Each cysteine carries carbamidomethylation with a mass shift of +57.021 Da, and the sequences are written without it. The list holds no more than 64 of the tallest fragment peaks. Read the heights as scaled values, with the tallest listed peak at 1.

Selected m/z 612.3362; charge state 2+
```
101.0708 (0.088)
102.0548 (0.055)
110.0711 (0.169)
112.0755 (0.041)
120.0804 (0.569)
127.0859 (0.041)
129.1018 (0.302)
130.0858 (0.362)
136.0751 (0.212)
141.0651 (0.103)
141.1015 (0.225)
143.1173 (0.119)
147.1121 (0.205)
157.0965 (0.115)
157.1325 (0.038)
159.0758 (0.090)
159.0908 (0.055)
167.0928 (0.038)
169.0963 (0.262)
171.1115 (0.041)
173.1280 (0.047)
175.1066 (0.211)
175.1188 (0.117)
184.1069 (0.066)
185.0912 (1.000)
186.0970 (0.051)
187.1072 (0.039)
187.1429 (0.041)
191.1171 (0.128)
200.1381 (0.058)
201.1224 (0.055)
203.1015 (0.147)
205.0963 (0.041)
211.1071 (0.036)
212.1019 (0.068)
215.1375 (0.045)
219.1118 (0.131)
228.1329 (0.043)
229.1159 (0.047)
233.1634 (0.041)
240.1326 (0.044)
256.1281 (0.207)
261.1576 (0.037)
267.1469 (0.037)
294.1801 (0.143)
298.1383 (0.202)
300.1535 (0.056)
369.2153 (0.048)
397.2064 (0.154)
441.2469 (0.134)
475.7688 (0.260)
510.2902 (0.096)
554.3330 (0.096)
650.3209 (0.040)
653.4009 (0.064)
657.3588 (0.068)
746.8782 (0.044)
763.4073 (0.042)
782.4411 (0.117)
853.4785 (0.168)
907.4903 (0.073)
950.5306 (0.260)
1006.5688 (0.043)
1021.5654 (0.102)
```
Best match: TTAPAEVLFFK
Assignment confidence: almost certain
Modified residues: none
Elemental formula: C59H90N12O16
Theoretical neutral mass: 1222.6598 Da
Precursor mass error: -1.6 ppm
Intensity explained: 72%
Backbone bonds with an ion: 9 of 10
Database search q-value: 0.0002
Fragment ions:
imm E	102.0548
imm F	120.0804
y1-H2O	129.1018
y1-NH3	130.0858
int(AP-CO)	141.1015
y1	147.1121
int(AP)	169.0963
a2	175.1066
b2-H2O	185.0912
b2-H2O 13C	186.0970
int(EV-CO)	201.1224
b2	203.1015
int(EV-H2O)	211.1071
int(EV)	229.1159
int(LF-CO)	233.1634
int(APA)	240.1326
b3-H2O	256.1281
int(LF)	261.1576
y2	294.1801
int(PAE)	298.1383
int(AEV)	300.1535
int(PAEV)	397.2064
y3	441.2469
y8++	475.7688
int(PAEVL)	510.2902
y4	554.3330
y5	653.4009
int(PAEVLF)	657.3588
y6	782.4411
y7	853.4785
y8	950.5306
y9	1021.5654

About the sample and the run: Cleavage enzyme: trypsin. Acquisition: HCD on Q Exactive HF.